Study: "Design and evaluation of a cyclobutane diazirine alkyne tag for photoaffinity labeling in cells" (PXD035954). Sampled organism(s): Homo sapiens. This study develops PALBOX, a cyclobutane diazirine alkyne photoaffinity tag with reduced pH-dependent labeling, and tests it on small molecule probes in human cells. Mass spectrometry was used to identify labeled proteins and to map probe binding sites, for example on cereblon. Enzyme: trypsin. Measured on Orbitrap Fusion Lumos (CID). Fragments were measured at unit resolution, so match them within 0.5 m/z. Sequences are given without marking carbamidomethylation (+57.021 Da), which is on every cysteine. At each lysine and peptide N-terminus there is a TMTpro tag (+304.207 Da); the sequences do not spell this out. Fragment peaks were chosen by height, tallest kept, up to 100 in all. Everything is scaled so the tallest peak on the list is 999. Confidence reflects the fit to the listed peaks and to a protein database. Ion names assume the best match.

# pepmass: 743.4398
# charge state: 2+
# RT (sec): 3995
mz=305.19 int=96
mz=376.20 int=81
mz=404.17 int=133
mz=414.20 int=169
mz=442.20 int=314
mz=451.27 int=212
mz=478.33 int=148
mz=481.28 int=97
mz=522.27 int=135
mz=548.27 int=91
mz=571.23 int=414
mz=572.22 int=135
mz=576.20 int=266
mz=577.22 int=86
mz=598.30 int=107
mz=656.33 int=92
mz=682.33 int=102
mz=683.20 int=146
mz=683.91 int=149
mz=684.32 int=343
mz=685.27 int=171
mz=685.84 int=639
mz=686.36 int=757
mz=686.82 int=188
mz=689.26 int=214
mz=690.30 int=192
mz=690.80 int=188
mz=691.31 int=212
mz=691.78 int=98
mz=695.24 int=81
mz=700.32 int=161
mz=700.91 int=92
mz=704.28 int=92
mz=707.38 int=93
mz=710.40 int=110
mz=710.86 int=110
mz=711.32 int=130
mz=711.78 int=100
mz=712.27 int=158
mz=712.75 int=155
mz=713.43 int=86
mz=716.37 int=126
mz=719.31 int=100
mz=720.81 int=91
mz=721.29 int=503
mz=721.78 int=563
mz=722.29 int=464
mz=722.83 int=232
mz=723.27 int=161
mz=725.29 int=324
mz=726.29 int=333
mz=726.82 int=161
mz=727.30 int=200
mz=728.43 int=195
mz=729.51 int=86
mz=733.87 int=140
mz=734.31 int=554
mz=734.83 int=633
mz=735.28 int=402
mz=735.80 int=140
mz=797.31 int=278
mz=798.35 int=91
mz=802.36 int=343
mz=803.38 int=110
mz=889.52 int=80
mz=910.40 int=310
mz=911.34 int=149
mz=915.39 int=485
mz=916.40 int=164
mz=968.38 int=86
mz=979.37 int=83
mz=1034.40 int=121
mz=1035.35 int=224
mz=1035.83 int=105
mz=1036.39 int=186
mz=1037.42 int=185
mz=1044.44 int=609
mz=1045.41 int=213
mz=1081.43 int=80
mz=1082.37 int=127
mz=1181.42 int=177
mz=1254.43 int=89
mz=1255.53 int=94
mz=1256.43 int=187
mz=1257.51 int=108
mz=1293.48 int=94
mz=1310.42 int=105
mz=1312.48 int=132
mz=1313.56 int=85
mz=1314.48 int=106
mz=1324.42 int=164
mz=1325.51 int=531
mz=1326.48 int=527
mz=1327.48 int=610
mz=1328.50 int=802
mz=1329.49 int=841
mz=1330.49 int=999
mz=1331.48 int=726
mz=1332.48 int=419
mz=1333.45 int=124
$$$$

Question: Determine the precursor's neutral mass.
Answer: Neutral mass: 1484.865 Da; formula: (m/z − 1.00728) × 2.

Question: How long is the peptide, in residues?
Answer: A total of 10 residues.

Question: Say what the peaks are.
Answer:
- 576.20: y5
- 689.26: y6 +L
- 802.36: y7 +L
- 915.39: y8 +I
- 1044.44: y9 +E
- 442.20: b1 +H
- 571.23: b2 +E
- 684.32: b3 +I
- 797.31: b4 +L
- 910.40: b5 +L
- 414.20: a1
- 656.33: a3
- 734.31: prec-H2O 2+
- 572.22: b2 isotope
- 577.22: y5 isotope
- 685.27: b3 isotope
- 798.35: b4 isotope
- 803.38: y7 isotope
- 911.34: b5 isotope
- 916.40: y8 isotope
- 1045.41: y9 isotope

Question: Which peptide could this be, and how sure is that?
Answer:
* HEILLSQSVR	secure

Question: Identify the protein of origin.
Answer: Delta-1-pyrroline-5-carboxylate synthase (ALDH18A1, P54886), residues 129 to 138.

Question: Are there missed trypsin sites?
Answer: No missed cleavages.

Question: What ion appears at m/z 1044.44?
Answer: The ion y9 gives the peak at m/z 1044.44; it corresponds to the last 9 residues (EILLSQSVR), charge 1+.